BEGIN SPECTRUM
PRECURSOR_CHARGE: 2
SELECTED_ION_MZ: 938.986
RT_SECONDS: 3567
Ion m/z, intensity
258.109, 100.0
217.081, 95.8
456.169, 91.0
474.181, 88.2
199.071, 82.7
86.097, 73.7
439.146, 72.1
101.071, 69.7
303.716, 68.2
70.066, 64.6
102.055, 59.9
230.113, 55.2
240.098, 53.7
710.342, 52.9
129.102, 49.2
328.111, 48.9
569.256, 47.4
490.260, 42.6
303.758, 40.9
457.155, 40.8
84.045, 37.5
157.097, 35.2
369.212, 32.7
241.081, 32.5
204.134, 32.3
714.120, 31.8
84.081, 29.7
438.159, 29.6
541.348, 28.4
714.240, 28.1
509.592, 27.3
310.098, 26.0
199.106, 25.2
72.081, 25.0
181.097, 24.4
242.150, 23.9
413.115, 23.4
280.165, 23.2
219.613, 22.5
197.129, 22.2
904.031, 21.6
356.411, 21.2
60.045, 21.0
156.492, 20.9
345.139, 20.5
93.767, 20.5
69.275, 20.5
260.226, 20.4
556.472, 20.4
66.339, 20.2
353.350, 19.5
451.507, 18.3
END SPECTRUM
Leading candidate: QESELPTVALVGYTNAGK
Chance of being right: 90%
Modified residues: none; Matched intensity: 68%; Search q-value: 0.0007; Source protein: GTPase HflX (hflX, A0A3F3H2F8); Position in protein: 204-221; Precursor neutral mass: 1875.957 Da; Residues the ladder does not order: Q1-E2, L5-V11, G12-Y13, T14-A16, G17-K18
Peaks accounted for:
60.045	imm S
70.066	imm P
72.081	imm V
84.045	imm E-H2O
84.081	imm K-NH3
86.097	imm L/I
101.071	a1
102.055	imm E
129.102	y1-H2O
157.097	internal-VG
181.097	internal-PT-H2O
199.071	internal-ES-H2O
199.106	internal-PT
204.134	y2
217.081	internal-ES
230.113	a2
240.098	b2-H2O
241.081	b2-NH3
258.109	b2
328.111	b3-NH3
345.139	b3
369.212	internal-PTVA
456.169	b4-H2O
457.155	b4-NH3
474.181	b4
490.260	y5
569.256	b5-H2O
710.342	y7

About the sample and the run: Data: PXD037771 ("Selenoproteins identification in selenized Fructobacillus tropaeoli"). Material from Fructobacillus tropaeoli was analysed. Digested with trypsin. Run on Q Exactive HF, fragmented with HCD.